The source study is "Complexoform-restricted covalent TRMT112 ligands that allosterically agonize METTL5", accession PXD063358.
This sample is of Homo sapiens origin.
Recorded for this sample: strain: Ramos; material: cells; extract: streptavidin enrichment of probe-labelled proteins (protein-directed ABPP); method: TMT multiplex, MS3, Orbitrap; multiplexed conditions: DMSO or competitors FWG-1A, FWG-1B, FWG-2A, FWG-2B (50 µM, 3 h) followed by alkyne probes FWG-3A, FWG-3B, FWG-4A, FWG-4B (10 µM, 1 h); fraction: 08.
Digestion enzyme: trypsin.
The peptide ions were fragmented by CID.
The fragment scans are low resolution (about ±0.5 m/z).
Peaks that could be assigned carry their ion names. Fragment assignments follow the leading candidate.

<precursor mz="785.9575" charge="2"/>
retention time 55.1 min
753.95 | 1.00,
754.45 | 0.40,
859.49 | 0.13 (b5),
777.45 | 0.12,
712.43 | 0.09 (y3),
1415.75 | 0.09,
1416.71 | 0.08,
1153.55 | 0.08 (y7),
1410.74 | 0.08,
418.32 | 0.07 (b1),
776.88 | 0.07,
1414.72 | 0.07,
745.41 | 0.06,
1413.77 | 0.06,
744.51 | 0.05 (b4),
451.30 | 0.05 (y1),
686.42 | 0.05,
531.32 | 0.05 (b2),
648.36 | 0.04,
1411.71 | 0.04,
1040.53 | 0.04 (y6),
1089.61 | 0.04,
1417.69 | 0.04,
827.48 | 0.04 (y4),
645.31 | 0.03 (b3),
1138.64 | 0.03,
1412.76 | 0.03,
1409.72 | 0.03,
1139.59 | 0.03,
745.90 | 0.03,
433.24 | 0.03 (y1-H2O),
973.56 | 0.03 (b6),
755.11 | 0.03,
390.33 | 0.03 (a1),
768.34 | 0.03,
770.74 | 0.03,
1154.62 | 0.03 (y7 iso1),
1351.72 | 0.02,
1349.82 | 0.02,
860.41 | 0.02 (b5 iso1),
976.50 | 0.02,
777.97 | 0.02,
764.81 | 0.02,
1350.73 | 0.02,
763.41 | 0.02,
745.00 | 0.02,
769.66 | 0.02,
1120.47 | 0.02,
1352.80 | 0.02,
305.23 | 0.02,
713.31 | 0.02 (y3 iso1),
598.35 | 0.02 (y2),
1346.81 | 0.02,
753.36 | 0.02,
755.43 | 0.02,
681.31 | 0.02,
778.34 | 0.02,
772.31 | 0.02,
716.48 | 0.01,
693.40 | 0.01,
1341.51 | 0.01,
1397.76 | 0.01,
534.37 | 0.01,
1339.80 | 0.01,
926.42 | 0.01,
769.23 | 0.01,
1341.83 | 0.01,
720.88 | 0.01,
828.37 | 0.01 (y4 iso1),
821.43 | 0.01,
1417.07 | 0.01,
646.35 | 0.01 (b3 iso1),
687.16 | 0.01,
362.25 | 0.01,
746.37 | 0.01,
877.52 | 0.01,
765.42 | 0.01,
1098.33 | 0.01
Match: (+304.21)-ILNVDNM(+15.99)K(+304.21) (0.99)
PTMs: a TMTpro tag on the N-terminus, oxidation on M7 and a TMTpro tag on K8
Mass error: -2.6 ppm
Explained intensity: 21%
Bonds covered: 7 of 7
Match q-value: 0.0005
Source protein: TBC1 domain family member 15 (TBC1D15, Q8TC07)
Residues whose order the peaks leave open: none